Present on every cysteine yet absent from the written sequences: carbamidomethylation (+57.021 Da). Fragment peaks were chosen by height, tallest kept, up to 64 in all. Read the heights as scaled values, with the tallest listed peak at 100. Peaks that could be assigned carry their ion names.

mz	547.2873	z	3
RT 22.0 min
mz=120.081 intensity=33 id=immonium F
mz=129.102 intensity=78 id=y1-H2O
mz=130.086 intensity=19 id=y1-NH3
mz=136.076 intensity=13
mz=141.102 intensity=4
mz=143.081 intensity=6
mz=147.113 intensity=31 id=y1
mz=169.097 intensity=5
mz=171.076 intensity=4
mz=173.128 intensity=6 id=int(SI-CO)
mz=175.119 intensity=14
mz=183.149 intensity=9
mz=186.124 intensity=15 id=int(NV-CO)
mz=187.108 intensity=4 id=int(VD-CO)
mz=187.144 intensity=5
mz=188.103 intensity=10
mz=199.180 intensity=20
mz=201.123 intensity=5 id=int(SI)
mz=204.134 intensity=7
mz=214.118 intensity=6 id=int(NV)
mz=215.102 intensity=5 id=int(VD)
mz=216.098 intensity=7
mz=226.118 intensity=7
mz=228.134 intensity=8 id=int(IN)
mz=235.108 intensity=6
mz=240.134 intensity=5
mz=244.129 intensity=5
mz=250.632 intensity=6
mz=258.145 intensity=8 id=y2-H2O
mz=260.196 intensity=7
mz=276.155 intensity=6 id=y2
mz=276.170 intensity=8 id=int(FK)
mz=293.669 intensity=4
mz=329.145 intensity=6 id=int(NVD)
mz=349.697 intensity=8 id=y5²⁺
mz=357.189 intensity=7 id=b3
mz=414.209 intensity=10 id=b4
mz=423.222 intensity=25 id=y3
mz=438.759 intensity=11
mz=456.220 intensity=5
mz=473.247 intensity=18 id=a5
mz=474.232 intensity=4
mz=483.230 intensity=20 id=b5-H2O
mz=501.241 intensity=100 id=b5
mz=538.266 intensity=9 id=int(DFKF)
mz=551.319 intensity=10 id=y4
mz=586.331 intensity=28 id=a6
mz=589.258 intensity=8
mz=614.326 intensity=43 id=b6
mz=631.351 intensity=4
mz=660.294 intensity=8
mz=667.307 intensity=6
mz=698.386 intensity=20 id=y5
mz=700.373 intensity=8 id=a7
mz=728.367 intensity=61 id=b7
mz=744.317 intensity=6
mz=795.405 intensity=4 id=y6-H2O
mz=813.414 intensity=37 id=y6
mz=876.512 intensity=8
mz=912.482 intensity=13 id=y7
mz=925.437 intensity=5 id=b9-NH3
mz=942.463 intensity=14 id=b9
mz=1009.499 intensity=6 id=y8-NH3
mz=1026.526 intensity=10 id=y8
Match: RAEGSINVDFKFEK 99%
Mods: none
Chemical formula: C73H114N20O23
Theoretical neutral mass: 1638.8366 Da
Intensity explained: 77%
Bonds covered: 11 of 13
From protein: Uncharacterized protein (RIL182_02787, C7GEF1)
Species: Roseburia intestinalis
Stretches of unproven order: R1-E3

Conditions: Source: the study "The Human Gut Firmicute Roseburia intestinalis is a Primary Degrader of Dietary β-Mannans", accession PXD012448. Species sampled: Roseburia intestinalis L1-82. The sample: strain: L1-82; genome: PRJNA30005; medium: YCFA with 0.5% glucose; time: mid-exponential phase. Protease: trypsin. Spectra were acquired by HCD fragmentation; the instrument was Q Exactive.